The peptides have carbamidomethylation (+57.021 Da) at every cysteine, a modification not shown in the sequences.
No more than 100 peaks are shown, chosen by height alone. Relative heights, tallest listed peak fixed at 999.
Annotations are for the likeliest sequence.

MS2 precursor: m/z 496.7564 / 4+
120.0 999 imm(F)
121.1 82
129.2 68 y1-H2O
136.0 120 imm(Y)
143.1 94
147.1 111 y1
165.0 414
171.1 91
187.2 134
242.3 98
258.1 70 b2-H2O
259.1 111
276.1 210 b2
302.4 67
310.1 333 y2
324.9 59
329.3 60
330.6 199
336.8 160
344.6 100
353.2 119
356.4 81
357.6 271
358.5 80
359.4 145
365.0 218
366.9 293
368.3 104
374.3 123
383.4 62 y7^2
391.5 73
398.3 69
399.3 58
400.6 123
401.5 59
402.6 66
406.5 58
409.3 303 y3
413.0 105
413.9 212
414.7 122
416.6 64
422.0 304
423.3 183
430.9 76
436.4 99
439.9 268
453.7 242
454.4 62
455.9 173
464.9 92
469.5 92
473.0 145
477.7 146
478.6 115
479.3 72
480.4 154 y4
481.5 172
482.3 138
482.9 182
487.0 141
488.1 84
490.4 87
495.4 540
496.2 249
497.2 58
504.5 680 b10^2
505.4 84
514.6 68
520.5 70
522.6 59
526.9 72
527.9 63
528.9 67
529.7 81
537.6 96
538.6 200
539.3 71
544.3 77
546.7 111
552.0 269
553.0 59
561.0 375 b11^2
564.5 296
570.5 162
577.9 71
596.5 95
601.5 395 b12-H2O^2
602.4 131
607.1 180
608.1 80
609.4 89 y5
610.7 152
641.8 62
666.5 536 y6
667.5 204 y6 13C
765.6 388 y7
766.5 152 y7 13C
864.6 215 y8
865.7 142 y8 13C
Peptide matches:
* FQGGHNAGHTLVVGEAVYK (prob. 99%)
Modified residues: none; Monoisotopic mass: 1982.9963 Da; Mass error: +0.1 ppm; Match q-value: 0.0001; Protein: Adenylosuccinate synthetase (purA, B7L289); Position in protein: 33-51; Protein's organism: Methylorubrum extorquens; Neutral mass: 1982.996 Da; Order taken from the database: F1-Q2, G3-T10

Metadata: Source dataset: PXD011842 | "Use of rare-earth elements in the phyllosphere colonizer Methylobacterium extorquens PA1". Taxon: Methylorubrum extorquens PA1. Sample details: strain: PA1; material: bacterial cells. Enzyme: trypsin. Data were collected with HCD fragmentation on Orbitrap Fusion. Fragment masses are of low resolution, good to about 0.5 m/z.